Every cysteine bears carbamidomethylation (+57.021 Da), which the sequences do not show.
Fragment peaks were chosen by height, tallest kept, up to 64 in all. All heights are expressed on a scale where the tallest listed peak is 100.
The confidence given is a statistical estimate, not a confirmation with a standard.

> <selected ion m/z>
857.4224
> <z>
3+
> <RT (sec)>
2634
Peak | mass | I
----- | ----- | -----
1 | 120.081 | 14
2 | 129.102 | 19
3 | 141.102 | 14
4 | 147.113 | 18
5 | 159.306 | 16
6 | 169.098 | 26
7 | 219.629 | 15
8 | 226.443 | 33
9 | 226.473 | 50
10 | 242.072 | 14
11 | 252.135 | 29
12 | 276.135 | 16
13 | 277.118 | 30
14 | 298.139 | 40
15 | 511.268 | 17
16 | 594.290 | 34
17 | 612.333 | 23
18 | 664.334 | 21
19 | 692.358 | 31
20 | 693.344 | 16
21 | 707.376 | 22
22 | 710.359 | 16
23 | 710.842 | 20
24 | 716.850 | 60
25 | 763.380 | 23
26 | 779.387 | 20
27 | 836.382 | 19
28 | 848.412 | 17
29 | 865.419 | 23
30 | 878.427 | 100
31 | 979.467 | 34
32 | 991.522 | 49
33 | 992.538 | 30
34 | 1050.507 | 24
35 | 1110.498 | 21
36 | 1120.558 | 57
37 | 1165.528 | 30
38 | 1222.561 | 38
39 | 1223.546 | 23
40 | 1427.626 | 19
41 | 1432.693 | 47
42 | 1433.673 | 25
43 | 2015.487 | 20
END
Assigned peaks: 141.102 (int(AP-CO)) | 169.098 (int(AP)) | 298.139 (int(PAE)) | 612.333 (b6) | 692.358 (y6) | 716.850 (y14 2+) | 865.419 (y17 2+) | 878.427 (y8) | 979.467 (y9) | 991.522 (b11-H2O) | 1050.507 (y10) | 1120.558 (b12-H2O) | 1165.528 (y11) | 1222.561 (y12) | 1432.693 (y14)
Likeliest peptide: GAQIELSAAPAEPLGDATDASETISR, 90%
Modifications: none; Calculated monoisotopic mass: 2569.2508 Da; Precursor error: -2.1 ppm; Explained intensity: 49%; Backbone bonds with an ion: 9 of 25; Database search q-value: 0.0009; Residues whose order the peaks leave open: G1-L6, S7-A9, P10-E12, P13-L14, D19-A20, S21-R26

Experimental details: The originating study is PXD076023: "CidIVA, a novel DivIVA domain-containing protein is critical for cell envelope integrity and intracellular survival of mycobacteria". Sample conditions: organism: Mycobacterium smegmatis; material: cell lysate immunoprecipitate; treatment: anti-FLAG pull-down; time: 12 h growth. The sample was digested using trypsin. For these measurements the instrument was orbitrap and fragmentation was done by HCD.